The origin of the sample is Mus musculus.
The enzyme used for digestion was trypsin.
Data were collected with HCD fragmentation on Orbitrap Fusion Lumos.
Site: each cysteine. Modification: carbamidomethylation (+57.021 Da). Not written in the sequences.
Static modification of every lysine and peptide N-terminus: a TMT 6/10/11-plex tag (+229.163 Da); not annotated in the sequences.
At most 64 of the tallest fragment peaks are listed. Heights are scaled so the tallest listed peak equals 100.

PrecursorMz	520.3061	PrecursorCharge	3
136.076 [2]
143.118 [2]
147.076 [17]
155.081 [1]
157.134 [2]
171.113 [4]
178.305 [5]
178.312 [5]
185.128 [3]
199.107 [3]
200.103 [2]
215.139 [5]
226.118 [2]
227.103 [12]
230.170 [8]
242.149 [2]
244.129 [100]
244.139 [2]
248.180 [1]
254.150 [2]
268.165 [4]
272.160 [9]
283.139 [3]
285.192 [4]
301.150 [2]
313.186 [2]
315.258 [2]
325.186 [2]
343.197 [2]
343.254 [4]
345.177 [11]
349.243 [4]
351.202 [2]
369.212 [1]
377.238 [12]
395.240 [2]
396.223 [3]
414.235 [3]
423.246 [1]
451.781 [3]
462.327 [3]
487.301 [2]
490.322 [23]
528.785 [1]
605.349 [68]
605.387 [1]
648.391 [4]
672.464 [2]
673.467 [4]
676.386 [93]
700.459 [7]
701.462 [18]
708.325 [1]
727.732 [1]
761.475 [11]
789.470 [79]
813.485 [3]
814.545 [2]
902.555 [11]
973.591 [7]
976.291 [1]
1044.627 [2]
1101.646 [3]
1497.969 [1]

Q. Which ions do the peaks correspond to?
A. y2 at 244.129 | b4 at 676.386 | b5 at 789.470 | b3 at 605.349 | b2 at 490.322 | y1 at 147.076 | b1 at 377.238 | y2-17 at 227.103 | y3 at 345.177 | a5 at 761.475 | b6 at 902.555 | internal-GIT at 272.160 | tag ion at 230.170 | b7 at 973.591 | internal-IT at 215.139 | internal-GI at 171.113 | a4 at 648.391 | a1 at 349.243 | b9 at 1101.646 | a2 at 462.327 | internal-TP at 199.107 | internal-AL at 185.128 | y2-18 at 226.118 | internal-AGIT at 343.197 | internal-AGI at 242.149 | b8 at 1044.627 | internal-AAG at 200.103 | internal-LAAG at 313.186 | internal-AL-28 at 157.134 | internal-GIT-18 at 254.150 | internal-GI-28 at 143.118 | internal-GITP at 369.212

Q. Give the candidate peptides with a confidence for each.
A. FIDALLAAGITPQ
Confidence: very strong
Could also be: n/a